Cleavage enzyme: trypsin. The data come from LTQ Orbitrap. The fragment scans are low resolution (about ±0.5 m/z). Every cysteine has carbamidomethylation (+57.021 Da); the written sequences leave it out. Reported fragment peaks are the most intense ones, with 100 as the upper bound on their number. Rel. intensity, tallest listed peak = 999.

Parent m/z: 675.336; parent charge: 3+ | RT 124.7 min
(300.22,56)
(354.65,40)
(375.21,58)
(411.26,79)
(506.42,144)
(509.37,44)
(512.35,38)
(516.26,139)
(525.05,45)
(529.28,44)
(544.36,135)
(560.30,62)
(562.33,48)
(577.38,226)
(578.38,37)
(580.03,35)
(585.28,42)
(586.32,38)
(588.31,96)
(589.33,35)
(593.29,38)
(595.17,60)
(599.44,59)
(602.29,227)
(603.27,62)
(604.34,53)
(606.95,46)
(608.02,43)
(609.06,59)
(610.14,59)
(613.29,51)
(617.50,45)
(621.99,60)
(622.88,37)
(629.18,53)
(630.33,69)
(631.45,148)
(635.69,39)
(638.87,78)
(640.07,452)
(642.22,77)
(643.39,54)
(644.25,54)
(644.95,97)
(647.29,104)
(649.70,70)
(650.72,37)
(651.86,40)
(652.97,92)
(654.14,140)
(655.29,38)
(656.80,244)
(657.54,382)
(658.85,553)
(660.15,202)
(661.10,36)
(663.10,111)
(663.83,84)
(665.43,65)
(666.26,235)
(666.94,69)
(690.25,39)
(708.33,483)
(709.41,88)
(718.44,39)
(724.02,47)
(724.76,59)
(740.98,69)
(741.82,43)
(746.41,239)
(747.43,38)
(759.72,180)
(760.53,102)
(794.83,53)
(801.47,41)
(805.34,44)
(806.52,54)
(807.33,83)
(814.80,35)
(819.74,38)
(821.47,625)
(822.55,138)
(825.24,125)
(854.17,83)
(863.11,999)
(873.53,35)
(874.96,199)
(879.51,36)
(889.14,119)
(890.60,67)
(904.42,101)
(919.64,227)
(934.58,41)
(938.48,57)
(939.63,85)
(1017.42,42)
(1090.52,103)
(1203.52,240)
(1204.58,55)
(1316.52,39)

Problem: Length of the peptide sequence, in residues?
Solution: Peptide length = 18 residues.

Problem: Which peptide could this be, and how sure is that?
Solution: GELPFMATENIIMAMVEK [99%]

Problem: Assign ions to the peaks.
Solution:
  300.22 b3
  375.21 y3
  506.42 y4
  544.36 b5
  560.30 y5-NH3
  577.38 y5
  578.38 y5 13C
  602.29 b11++
  640.07 y11++
  658.85 b12++
  708.33 y6
  709.41 y6 13C
  740.98 y13++
  746.41 b7
  747.43 b7 13C
  821.47 y7
  822.55 y7 13C
  854.17 y15-H2O++
  863.11 y15++
  874.96 b16++
  919.64 y16++
  934.58 y8
  939.63 b17++
  1090.52 b10
  1203.52 b11
  1204.58 b11 13C